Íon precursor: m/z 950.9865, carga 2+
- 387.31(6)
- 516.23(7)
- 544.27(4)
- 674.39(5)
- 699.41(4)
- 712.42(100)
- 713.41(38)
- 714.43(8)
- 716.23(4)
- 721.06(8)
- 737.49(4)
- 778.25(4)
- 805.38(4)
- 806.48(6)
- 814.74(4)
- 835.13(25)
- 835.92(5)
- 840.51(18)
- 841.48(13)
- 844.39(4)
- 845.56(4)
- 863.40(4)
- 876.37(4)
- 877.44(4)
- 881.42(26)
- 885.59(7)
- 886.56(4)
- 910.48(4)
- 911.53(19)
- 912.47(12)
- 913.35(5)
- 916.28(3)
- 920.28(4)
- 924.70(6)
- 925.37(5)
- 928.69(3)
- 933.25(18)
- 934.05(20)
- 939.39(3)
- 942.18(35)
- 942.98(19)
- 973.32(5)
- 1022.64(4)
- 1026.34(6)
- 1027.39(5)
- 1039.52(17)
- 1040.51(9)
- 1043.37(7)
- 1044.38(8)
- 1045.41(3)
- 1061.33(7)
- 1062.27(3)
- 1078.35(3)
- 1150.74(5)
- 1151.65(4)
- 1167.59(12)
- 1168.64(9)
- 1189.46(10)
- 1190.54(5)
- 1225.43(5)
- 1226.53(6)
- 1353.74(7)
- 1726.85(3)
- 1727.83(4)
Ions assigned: y3 = 387.31; y4 = 516.23; y6 = 712.42; y7 = 840.51; y8 = 911.53; y9 = 1039.52; y10 = 1167.59; y11 = 1353.74; y12²⁺ = 721.06; y14²⁺ = 806.48; y15²⁺ = 835.13; y16²⁺ = 885.59; b10 = 1061.33; b11 = 1189.46; b16 = 1726.85; b7-H2O = 716.23; b8-H2O = 844.39; b9-NH3 = 973.32; b10-H2O = 1043.37; b10-NH3 = 1044.38; prec-H2O²⁺ = 942.18; y6 13C = 713.41; y8 13C = 912.47; y9 13C = 1040.51; b10-NH3 13C = 1045.41; b10 13C = 1062.27; y10 13C = 1168.64; b11 13C = 1190.54; b16 13C = 1727.83
Proposed sequence: MTGGNSWQQAKPVEIVR - firm, 99%
Mods: none | Elemental formula: C82H133N25O25S | Calculated monoisotopic mass: 1899.9625 Da | Bonds covered: 13 of 16

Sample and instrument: The analysed material came from Magallana gigas. Sample details: material: gill mitochondria; extract: phosphoprotein-enriched mitochondrial proteins. Proteolysis was carried out with trypsin. The fragment scans are low resolution (about ±0.5 m/z).